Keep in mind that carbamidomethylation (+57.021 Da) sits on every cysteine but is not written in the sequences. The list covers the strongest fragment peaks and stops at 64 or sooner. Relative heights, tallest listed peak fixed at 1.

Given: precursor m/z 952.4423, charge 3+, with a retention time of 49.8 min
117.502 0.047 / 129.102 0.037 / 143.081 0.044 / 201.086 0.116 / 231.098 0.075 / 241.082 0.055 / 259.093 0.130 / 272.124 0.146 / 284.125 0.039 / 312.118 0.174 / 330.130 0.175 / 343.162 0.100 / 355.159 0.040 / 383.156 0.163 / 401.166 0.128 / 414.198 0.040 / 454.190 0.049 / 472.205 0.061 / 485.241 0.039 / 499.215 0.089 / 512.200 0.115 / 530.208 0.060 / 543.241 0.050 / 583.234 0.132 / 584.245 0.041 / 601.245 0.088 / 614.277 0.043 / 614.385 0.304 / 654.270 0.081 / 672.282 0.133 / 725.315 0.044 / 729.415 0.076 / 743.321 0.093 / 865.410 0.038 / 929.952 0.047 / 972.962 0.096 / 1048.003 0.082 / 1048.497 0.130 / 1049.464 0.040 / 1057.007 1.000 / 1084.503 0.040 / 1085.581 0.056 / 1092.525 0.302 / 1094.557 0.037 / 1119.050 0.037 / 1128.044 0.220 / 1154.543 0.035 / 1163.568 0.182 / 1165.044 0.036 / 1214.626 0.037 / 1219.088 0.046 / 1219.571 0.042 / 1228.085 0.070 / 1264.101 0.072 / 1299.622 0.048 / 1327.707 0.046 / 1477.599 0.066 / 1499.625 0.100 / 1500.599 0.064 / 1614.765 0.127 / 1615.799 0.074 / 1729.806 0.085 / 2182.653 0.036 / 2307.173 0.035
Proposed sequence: EEAAEAAAPASQN[+0.9840]GDDLENLEDPEKLK
Est. probability: 98%
Elemental formula: C118H187N31O51
Error: +2.0 ppm
Intensity explained: 83%
Bonds covered: 15 of 26
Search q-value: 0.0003
Organism: Mus musculus
Neutral mass: 2854.305 Da
Annotation: 1057.007 y19^2+ | 614.385 y5 | 1092.525 y20^2+ | 1128.044 y21^2+ | 1163.568 y22^2+ | 330.130 b3 | 312.118 b3-H2O | 383.156 b4-H2O | 272.124 EAA internal | 672.282 b7 | 583.234 b6-H2O | 259.093 b2 | 1048.497 y19-NH3^2+ | 401.166 b4 | 1614.765 y14 | 201.086 EA internal | 512.200 b5-H2O | 343.162 AAEA internal | 972.962 y17^2+ | 743.321 b8 | 499.215 PASQN[+0.9840] internal | 601.245 b6 | 1729.806 y15 | 1048.003 y19-H2O^2+ | 654.270 b7-H2O | 729.415 y6 | 231.098 a2 | 1228.085 y23^2+ | 472.205 DLEN internal | 530.208 b5 | 1085.581 y9 | 241.082 b2-H2O | 1327.707 y11 | 1219.088 y23-H2O^2+ | 143.081 AA internal | 725.315 b8-H2O | 1219.571 y23-NH3^2+ | 865.410 y15^2+ | 129.102 y1-H2O | 1119.050 y21-H2O^2+ | 1214.626 y10 | 1154.543 y22-H2O^2+

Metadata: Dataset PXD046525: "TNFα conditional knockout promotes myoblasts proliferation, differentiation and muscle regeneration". The sample derives from Mus musculus. Conditions of this sample: material: primary myoblasts; genotype: floxed control (Tnf flox); time: 2 days differentiation; extract: cytoplasmic protein fraction. The proteins underwent trypsin digestion. MS/MS on Orbitrap Exploris 480, fragmentation by HCD.